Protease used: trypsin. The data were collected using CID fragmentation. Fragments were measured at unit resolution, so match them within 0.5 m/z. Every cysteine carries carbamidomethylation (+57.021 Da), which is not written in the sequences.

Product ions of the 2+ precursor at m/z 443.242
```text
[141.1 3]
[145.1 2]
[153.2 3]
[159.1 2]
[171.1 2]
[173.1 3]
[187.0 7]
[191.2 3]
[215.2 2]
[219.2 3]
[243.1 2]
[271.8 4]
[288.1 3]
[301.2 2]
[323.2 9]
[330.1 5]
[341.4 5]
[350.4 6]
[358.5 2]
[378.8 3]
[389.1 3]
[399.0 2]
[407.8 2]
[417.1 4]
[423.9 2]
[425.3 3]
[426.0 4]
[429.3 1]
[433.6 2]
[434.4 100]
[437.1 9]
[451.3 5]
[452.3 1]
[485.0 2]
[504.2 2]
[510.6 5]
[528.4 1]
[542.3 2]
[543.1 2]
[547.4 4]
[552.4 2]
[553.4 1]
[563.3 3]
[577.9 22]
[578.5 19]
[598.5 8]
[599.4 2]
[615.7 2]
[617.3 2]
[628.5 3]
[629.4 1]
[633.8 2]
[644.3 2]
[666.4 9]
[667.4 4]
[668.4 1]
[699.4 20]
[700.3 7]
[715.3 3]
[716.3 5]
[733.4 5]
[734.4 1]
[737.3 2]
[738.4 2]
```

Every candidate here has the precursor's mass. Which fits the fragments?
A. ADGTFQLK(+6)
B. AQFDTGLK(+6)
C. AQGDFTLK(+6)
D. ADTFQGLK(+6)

D = ADTFQGLK(+6). Count the b and y ions that match: 6 for A, 6 for B, 4 for C and 11 for D.

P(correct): 99%
Peak annotations: {"y_1": 153.2, "y_3": 323.2, "y_4": 451.3, "y_5": 598.5, "y_6": 699.4, "b_2": 187.0, "b_3": 288.1, "b_5": 563.3, "b_7": 733.4, "b_7-H2O": 715.3, "b_7-NH3": 716.3, "precursor-H2O(2+)": 434.4, "y_4 13C": 452.3, "y_5 13C": 599.4, "y_6 13C": 700.3, "b_7 13C": 734.4}